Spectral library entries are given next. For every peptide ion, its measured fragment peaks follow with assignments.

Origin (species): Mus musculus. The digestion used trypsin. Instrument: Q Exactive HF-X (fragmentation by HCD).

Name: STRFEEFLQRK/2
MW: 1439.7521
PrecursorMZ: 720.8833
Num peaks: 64
101.07 34 imm(Q)
110.07 71
115.09 31
120.08 40 imm(F)
129.10 282 y1-H2O
130.09 40 y1-NH3
136.08 50
143.08 26
146.06 54
147.11 83 y1
174.06 64
175.12 90
188.10 31
216.74 92
244.17 40
267.12 26
288.10 36
295.14 27
345.19 48 b3
405.71 37
546.29 44
576.31 37
606.84 36
618.33 27 y9-NH3²⁺
621.30 36 b5
635.32 27
647.83 119 b10²⁺
656.84 999
663.35 46
681.35 28
689.32 27
691.43 36 y5
698.31 47
698.85 33
703.37 40
705.88 30
711.88 104 parent-H2O²⁺
712.37 325 parent-NH3²⁺
717.77 27
728.05 88
728.38 46
744.89 42
746.40 35
750.34 55 b6
751.37 27
772.39 26
799.74 56
800.08 42
810.42 73
818.42 28
820.47 39 y6
826.42 39
832.09 325
832.43 221
833.44 31
865.77 62
866.11 35
898.11 46
903.79 43
938.48 38
1010.48 44 b8
1069.53 43
1096.57 41 y8
1138.55 27 b9
Probability: 0.99

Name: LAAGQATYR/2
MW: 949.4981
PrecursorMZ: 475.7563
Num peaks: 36
70.07 170
72.08 153
80.14 71
84.08 228
86.10 999 imm(L/I)
101.07 157 imm(Q)
110.07 92
120.08 174
121.93 73
129.10 763
130.09 75
143.08 101 int. AA
147.11 87
157.13 764 a2
167.06 86
175.12 294 y1
177.10 98
185.13 794 b2
186.12 92
187.11 64
209.10 75
239.09 105
298.20 71
299.06 63
344.20 181
356.23 99
369.12 84
410.62 101
432.89 83
439.23 128 y3
510.27 263 y4
535.29 214
638.33 99 y5
695.35 237 y6
766.38 573 y7
837.42 88 y8
Probability: 0.99